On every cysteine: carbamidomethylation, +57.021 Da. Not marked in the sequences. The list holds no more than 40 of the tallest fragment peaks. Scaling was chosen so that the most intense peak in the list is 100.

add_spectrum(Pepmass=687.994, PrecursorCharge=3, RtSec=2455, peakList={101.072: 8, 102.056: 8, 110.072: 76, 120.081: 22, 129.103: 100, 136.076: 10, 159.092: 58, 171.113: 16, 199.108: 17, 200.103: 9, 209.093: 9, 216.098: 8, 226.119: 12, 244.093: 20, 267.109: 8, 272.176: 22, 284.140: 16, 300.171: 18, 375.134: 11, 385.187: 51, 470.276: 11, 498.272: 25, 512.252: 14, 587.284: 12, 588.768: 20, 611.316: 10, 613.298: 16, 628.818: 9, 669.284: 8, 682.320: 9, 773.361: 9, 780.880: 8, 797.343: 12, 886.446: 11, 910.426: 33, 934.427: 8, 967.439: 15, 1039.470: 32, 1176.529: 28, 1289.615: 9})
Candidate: KNEMAQALHEIQREYDS - 0.90
Monoisotopic mass: 2060.9586 Da; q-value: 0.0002
Peak identities:
mz,ion
101.072,imm Q
102.056,imm E
110.072,imm H
136.076,imm Y
226.119,b2-NH3
375.134,int(NEM)
512.252,b9 2+
588.768,y9 2+
669.284,y5
682.320,parent-NH3 3+
773.361,b7
797.343,y6
886.446,b8
910.426,y7
967.439,y16 2+
1039.470,y8
1176.529,y9
1289.615,y10

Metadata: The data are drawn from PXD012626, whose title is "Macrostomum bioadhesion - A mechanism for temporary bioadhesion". Source species: Macrostomum lignano. Recorded for this sample: strain: DV1; material: tail tissue; extract: deglycosylated. Protease used: Lys-N. The instrument was Q Exactive, and the fragmentation method was HCD.